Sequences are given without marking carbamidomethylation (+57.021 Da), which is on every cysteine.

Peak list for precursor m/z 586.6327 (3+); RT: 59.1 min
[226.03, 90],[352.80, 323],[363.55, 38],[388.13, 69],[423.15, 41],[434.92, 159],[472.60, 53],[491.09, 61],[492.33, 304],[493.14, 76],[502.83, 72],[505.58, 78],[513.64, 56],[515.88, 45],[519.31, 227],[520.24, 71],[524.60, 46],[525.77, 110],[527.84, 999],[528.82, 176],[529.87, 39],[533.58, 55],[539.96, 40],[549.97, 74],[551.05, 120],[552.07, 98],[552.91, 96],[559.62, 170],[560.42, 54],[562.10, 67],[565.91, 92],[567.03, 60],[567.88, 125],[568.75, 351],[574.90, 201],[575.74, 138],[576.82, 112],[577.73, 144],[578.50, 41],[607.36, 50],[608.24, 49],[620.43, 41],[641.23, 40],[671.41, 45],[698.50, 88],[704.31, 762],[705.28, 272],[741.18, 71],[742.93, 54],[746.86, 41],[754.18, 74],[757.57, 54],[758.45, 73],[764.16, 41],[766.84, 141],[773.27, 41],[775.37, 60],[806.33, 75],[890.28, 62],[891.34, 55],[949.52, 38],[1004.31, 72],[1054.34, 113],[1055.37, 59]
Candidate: KPHYDINDAPALFEK
Match probability: 99%
Other contenders: none
Elemental formula: C81H120N20O24
Precursor mass error: -1.2 ppm
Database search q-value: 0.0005
Measured neutral mass: 1756.876 Da
Marked peaks:
mz,ion
226.03,b2
352.80,y6(2+)
388.13,y7(2+)
423.15,y3
434.92,b7(2+)
492.33,b8(2+)
502.83,y9(2+)
527.84,b9(2+)
559.62,y10(2+)
607.36,y5
641.23,b5
698.50,y12(2+)
704.31,y6
705.28,y6 iso1
754.18,b6
766.84,y13(2+)
775.37,y7
890.28,y8
1004.31,y9
1054.34,b9
1055.37,b9 iso1

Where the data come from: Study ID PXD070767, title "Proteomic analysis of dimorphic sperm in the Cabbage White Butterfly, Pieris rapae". Sample: Pieris rapae rapae. Experimental condition: health: wild-caught adult male. The proteins were cleaved with trypsin. Setup: Orbitrap Fusion Lumos, CID. Fragment tolerance: 0.5 m/z.